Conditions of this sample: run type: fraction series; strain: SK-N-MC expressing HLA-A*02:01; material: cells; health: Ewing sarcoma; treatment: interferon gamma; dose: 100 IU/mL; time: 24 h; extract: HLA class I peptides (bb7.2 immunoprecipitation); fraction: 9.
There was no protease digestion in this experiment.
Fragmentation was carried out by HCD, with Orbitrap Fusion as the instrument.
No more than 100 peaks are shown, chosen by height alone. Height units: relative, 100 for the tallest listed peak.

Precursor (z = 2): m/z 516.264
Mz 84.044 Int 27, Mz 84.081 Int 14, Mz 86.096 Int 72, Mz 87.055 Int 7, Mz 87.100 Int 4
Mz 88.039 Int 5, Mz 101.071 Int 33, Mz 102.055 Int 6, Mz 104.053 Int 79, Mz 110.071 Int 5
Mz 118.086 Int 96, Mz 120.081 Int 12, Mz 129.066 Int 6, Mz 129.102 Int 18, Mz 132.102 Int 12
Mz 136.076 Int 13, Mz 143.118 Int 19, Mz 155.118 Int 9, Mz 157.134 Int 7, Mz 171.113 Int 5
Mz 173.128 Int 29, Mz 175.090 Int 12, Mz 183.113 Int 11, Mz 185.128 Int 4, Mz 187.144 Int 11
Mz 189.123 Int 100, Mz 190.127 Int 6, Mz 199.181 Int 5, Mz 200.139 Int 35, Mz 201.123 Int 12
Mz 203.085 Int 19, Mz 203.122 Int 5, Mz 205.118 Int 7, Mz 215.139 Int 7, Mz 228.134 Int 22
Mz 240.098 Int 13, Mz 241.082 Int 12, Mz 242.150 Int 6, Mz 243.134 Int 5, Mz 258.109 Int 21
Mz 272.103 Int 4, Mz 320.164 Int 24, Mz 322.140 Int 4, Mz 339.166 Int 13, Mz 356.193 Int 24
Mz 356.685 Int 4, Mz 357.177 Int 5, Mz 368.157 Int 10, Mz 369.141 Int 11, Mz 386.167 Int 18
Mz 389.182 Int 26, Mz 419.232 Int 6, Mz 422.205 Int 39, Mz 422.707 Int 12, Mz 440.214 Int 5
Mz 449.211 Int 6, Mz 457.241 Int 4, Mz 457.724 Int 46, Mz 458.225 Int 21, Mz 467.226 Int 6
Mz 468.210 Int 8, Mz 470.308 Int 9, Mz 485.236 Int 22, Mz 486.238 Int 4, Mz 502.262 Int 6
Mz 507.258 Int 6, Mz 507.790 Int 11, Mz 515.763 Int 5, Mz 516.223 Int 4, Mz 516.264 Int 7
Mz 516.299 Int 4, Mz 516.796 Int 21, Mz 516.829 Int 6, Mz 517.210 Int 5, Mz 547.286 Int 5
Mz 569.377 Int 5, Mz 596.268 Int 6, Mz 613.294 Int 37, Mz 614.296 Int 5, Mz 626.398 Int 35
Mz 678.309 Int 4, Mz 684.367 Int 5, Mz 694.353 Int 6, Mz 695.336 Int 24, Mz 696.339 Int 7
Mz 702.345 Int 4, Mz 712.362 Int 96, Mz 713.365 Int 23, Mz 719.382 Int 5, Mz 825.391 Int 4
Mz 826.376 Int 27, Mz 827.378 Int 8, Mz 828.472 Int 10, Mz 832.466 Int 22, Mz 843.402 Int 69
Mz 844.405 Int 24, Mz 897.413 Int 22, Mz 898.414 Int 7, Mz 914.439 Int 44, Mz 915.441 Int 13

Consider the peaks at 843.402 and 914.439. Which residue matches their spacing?
The gap equals 71.037 and corresponds to alanine (A), which has a residue mass of 71.037.

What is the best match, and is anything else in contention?
NLQEQVMAV
Confidence: confident, 99%

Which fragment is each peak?
118.086 [y1], 189.123 [y2], 320.164 [y3], 419.232 [y4], 547.286 [y5], 228.134 [b2], 356.193 [b3], 485.236 [b4], 613.294 [b5], 712.362 [b6], 843.402 [b7], 914.439 [b8], 171.113 [y2-H2O], 339.166 [b3-NH3], 467.226 [b4-H2O], 468.210 [b4-NH3], 596.268 [b5-NH3], 694.353 [b6-H2O], 695.336 [b6-NH3], 825.391 [b7-H2O], 826.376 [b7-NH3], 897.413 [b8-NH3], 87.055 [a1], 200.139 [a2], 457.241 [a4], 684.367 [a6], 507.258 [p-H2O^2], 516.264 [p^2], 175.090 [int MA-CO], 203.085 [int MA], 240.098 [int QE-H2O], 242.150 [int LQ], 258.109 [int QE], 357.177 [int EQV], 368.157 [int QEQ-H2O], 386.167 [int QEQ], 84.044 [imm E-H2O], 86.096 [imm L/I], 101.071 [imm Q], 102.055 [imm E], 104.053 [imm M], 87.100 [imm L/I+i], 190.127 [y2+i], 486.238 [b4+i], 614.296 [b5+i], 696.339 [b6-NH3+i], 713.365 [b6+i], 827.378 [b7-NH3+i], 844.405 [b7+i], 898.414 [b8-NH3+i], 915.441 [b8+i]

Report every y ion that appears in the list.
y1, y2, y3, y4 and y5.

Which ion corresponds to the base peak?
The identity of the m/z 189.123 peak is y2: the last 2 residues (AV), charge 1+.

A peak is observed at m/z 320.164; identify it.
The ion at m/z 320.164 is y3, corresponding to the last 3 residues (MAV), charge 1+.